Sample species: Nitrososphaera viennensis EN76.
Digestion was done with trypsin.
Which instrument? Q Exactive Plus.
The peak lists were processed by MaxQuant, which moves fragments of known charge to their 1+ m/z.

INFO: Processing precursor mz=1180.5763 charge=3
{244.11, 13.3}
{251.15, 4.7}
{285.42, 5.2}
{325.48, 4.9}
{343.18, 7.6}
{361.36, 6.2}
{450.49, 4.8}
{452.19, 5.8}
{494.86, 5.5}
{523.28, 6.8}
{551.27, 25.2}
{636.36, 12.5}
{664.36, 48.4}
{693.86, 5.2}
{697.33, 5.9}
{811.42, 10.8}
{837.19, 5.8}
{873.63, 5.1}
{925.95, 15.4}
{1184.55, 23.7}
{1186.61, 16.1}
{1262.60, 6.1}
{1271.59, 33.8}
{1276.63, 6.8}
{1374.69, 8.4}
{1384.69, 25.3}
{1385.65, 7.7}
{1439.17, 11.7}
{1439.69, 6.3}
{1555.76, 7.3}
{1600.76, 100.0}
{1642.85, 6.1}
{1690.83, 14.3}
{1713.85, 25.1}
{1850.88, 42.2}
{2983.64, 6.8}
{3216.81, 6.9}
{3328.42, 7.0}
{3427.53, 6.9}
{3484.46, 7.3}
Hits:
1. WGVAHIFSSYNNTLVHITDLSGSETISFSSGGR (90%)
Monoisotopic mass: 3538.7117 Da | Error: -1.3 ppm | Bonds covered: 13 of 32 | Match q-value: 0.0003 | Protein: Small ribosomal subunit protein uS11 (rps11p, A0A060HQE8) | Taxon: Nitrososphaera viennensis | Neutral mass: 3538.707 Da | Order taken from the database: W1-G2, A4-H5, S8-N11, N12-V15, T18-D19, G22-I26, S27-R33
Matched peaks: y(7) = 697.33 | y(12) = 1184.55 | y(13) = 1271.59 | y(14) = 1384.69 | y(16) = 1600.76 | y(17) = 1713.85 | y(18) = 1850.88 | y(18) 2+ = 925.95 | b(2) = 244.11 | b(3) = 343.18 | b(5) = 551.27 | b(6) = 664.36 | b(7) = 811.42 | b(11) = 1262.60 | a(5) = 523.28 | a(6) = 636.36 | internal-HI = 251.15